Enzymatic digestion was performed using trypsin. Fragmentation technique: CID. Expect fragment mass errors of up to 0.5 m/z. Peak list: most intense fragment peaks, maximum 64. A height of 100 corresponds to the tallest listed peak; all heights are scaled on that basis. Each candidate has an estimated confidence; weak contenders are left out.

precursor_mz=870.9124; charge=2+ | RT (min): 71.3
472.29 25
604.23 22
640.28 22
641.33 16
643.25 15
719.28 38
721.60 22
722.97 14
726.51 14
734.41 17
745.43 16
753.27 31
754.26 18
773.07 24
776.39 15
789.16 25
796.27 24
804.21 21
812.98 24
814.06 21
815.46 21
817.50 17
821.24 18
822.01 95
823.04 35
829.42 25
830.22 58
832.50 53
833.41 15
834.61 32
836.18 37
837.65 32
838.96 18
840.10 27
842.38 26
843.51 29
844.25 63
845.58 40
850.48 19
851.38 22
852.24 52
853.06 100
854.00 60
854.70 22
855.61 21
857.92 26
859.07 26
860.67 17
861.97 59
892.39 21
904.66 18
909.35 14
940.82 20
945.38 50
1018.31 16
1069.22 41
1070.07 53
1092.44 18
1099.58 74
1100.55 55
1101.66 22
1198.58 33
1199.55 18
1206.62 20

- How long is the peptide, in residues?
  15 residues.

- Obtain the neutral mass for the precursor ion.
  Neutral mass = 2 × (m/z − 1.00728) = 1739.810 Da.

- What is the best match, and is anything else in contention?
  DGTFNNFLLDDNVTR
P(correct): 0.99
Runners-up: none

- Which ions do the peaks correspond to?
  472.29 -> y4-NH3, 604.23 -> y5, 719.28 -> y6, 734.41 -> y12++, 796.27 -> b7, 832.50 -> y7, 833.41 -> y7 isotope, 861.97 -> p-H2O++, 892.39 -> b8-NH3, 909.35 -> b8, 945.38 -> y8, 1092.44 -> y9, 1206.62 -> y10

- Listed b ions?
  b7 and b8.

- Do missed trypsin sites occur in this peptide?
  None.

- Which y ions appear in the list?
  y5, y6, y7, y8, y9, y10 and y12.